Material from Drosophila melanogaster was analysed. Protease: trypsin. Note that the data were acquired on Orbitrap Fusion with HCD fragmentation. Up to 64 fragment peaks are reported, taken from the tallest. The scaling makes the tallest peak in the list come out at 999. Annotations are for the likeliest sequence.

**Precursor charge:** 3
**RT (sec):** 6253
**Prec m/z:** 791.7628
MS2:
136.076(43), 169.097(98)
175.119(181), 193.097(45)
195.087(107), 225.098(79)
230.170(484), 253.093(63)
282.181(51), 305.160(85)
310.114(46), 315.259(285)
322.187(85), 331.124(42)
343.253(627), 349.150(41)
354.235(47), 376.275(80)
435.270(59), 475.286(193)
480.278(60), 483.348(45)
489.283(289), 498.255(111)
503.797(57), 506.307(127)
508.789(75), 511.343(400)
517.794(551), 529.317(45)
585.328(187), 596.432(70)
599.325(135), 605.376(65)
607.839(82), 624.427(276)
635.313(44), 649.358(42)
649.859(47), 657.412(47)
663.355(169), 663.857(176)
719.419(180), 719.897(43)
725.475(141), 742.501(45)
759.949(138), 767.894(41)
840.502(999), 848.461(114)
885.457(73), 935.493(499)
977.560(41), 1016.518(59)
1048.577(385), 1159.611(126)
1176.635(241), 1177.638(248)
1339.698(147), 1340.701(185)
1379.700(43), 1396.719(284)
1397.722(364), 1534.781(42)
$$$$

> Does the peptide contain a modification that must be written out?
Affirmative: a TMT 6/10/11-plex tag on the N-terminus.

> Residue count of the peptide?
19 amino acid residues.

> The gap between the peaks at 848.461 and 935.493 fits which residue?
Spacing 87.032 -> serine (S), residue mass 87.032.

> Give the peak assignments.
y1 +R 175.12, y2 +F 322.19, y3 +I 435.27, y4 +A 506.31, y5 +V 605.38, y6 +N 719.42, y7 +E 848.46, y8 +S 935.49, y9 +L 1048.58, y10 +Q 1176.64, y11 +Y 1339.70, y12 +G 1396.72, b1 +(tmt)-L 343.25, b3 +PA 511.34, b4 +I 624.43, b5 +T 725.48, b6 +D 840.50, b7 +H 977.56, b7²⁺ 489.28, b8²⁺ +G 517.79, b9²⁺ +Y 599.33, b10²⁺ +Q 663.36, b11²⁺ +L 719.90, y2-NH3 305.16, y10-NH3 1159.61, y12-NH3 1379.70, b7-H2O²⁺ 480.28, b8-H2O²⁺ 508.79, a1 315.26, a3 483.35, a4 596.43, internal PA 169.10, internal HG 195.09, internal DH-CO 225.10, internal DH 253.09, internal PAI 282.18, internal DHG 310.11, internal SEN 331.12, internal GYQ 349.15, internal PAITD 498.26, internal PAITDH 635.31, immonium Y 136.08, cleaved tag 230.17, b10²⁺ 13C 663.86, y10 13C 1177.64, y11 13C 1340.70, y12 13C 1397.72

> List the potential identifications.
(tmt)-LPAITDHGYQLSENVAIFR
Estimated probability: 99%
Competing matches: -